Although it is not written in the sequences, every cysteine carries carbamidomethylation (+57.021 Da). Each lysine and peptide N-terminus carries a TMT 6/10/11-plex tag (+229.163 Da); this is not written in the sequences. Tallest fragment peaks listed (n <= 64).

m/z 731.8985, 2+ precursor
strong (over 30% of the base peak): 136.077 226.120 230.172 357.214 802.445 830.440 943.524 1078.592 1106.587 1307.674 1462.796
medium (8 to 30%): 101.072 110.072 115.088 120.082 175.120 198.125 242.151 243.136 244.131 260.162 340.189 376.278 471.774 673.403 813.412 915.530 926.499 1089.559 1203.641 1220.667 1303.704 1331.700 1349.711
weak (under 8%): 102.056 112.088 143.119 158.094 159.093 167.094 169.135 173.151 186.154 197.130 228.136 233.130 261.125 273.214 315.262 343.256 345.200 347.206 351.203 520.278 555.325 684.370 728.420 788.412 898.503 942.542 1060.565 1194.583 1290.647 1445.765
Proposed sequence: WREEIYPQL
Match confidence: 99%
Other possibilities: n/a
PTMs: only the fixed ones
Monoisotopic mass: 1461.7819 Da
Share of listed intensity explained: 77%
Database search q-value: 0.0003
Source protein: Intracellular poly(3-hydroxybutyrate) depolymerase (phaZ1, Q0KCI0)
Position in protein: 397-405
Cleavage: one end was not made by the enzyme
Matched peaks:
* 101.072 = immonium Q
* 102.056 = immonium E
* 112.088 = immonium R-NH3
* 136.077 = immonium Y
* 159.093 = immonium W
* 198.125 = int(PQ-CO)
* 226.120 = int(PQ)
* 230.172 = whole tag
* 233.130 = int(YP-CO)
* 242.151 = y2-H2O
* 243.136 = y2-NH3
* 260.162 = y2
* 261.125 = int(YP)
* 340.189 = y3-NH3
* 357.214 = y3
* 520.278 = y4
* 555.325 = b2-NH3
* 673.403 = a3
* 684.370 = b3-NH3
* 802.445 = a4
* 813.412 = b4-NH3
* 830.440 = b4
* 915.530 = a5
* 926.499 = b5-NH3
* 943.524 = b5
* 1078.592 = a6
* 1089.559 = b6-NH3
* 1106.587 = b6
* 1203.641 = b7
* 1303.704 = a8
* 1331.700 = b8
* 1462.796 = prec

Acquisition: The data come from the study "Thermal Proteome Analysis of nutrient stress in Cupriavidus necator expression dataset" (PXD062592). The sample is from Cupriavidus necator H16. Recorded for this sample: strain: H16; material: cells. The sample was digested using trypsin. Data were collected on Q Exactive. Multiply charged fragments may be listed at their singly charged m/z, since the data were charge-deconvoluted.